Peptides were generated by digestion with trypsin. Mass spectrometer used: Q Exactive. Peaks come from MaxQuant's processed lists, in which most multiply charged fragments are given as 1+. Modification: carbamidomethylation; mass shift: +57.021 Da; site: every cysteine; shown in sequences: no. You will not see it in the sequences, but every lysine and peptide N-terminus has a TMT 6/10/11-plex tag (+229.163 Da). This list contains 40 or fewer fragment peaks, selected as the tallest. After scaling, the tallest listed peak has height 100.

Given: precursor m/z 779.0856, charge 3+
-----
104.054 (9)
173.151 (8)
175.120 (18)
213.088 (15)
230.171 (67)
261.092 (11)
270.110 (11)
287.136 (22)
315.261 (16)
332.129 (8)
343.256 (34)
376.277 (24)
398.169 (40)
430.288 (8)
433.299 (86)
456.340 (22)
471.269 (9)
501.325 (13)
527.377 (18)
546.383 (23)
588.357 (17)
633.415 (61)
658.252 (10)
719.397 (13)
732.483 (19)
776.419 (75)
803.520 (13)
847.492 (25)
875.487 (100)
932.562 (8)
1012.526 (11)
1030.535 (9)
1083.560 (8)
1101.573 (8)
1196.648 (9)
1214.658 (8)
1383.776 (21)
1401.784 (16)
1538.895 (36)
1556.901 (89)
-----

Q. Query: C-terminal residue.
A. Residue: lysine (K).

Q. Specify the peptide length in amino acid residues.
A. 19 residues in total.

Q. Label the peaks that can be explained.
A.
  376.277 y1 +K
  433.299 y2 +G
  546.383 y3 +L
  633.415 y4 +S
  732.483 y5 +V
  803.520 y6 +A
  932.562 y7 +E
  430.288 b2 +SL
  501.325 b3 +A
  588.357 b4 +S
  719.397 b5 +M
  776.419 b6 +G
  875.487 b7 +V
  847.492 a7
  213.088 internal PD
  261.092 internal ME
  270.110 internal PDG
  332.129 internal MEA
  398.169 internal PDGQ
  658.252 internal PDGQME
  104.054 immonium M
  230.171 intact tag

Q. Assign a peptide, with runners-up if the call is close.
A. SLASMGVPDGQMEAVSLGK
Estimated confidence: 98%

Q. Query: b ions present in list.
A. b2, b3, b4, b5, b6 and b7.